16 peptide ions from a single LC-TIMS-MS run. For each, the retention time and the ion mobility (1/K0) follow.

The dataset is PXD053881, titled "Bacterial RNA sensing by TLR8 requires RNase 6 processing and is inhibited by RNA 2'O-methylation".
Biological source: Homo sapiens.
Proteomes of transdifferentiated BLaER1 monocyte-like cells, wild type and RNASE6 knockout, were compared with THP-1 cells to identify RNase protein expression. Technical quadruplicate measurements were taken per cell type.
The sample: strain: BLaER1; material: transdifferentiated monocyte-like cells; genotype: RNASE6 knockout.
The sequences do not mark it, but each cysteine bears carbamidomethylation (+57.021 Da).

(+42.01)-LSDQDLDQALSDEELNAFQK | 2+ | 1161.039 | 83.5 min | 1.229
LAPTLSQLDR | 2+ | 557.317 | 42.5 min | 0.879
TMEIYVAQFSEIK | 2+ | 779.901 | 75.6 min | 1.038
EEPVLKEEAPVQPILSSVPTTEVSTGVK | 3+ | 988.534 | 73.7 min | 0.994
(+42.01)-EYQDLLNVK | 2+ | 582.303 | 65.4 min | 0.934
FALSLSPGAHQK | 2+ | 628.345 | 37.1 min | 0.976
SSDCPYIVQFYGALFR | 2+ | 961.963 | 90.6 min | 1.131
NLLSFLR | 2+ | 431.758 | 75.1 min | 0.788
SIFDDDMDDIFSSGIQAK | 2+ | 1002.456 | 86.9 min | 1.160
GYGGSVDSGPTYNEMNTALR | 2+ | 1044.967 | 52.9 min | 1.150
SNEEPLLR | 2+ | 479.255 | 20.7 min | 0.817
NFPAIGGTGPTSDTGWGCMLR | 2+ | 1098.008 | 79.9 min | 1.184
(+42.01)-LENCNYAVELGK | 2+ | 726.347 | 55.0 min | 0.981
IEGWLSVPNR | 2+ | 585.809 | 57.9 min | 0.901
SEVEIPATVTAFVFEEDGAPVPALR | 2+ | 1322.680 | 91.0 min | 1.340
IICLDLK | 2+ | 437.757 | 50.6 min | 0.791